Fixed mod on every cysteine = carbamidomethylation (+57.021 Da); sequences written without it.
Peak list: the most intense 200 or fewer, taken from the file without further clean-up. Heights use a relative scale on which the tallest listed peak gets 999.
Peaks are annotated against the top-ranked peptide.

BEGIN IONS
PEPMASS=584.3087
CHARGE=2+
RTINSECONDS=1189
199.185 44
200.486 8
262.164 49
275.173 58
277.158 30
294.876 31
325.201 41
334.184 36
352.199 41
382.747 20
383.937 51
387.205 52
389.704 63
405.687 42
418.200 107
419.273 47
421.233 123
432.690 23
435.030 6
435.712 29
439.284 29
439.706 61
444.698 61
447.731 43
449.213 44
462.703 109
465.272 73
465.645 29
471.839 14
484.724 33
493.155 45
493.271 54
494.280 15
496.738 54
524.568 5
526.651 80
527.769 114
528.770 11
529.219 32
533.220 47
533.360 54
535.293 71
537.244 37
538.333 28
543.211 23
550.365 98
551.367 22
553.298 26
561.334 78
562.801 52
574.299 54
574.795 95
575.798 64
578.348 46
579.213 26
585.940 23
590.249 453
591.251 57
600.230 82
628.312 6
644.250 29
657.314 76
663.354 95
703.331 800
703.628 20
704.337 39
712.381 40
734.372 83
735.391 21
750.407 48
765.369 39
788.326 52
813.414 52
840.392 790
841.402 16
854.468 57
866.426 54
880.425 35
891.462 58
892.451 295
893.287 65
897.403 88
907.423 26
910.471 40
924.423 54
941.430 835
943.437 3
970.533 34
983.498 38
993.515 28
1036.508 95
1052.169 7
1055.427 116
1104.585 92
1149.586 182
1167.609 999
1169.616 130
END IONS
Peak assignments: 418.200 = y3 +NER; 533.220 = y4 +D; 590.249 = y5 +G; 703.331 = y6 +L; 840.392 = y7 +H; 941.430 = y8 +T; 527.769 = y9++ +L; 465.272 = b4; 750.407 = b7 +LGD; 924.423 = y8-NH3; 462.703 = y8-NH3++; 1036.508 = y9-H2O; 1167.609 = precursor; 591.251 = y5 isotope; 704.337 = y6 isotope; 841.402 = y7 isotope
Ranked matches:
1. LLTHLGDNER (high, 99%)
Mods: none
Chemical formula: C49H82N16O17
Calculated monoisotopic mass: 1166.6044 Da
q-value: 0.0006
Neutral mass: 1166.603 Da
Residues the ladder does not order: N8-R10

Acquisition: Enzymatic digestion was performed using trypsin. The mass spectrometer used for acquisition was timsTOF Pro.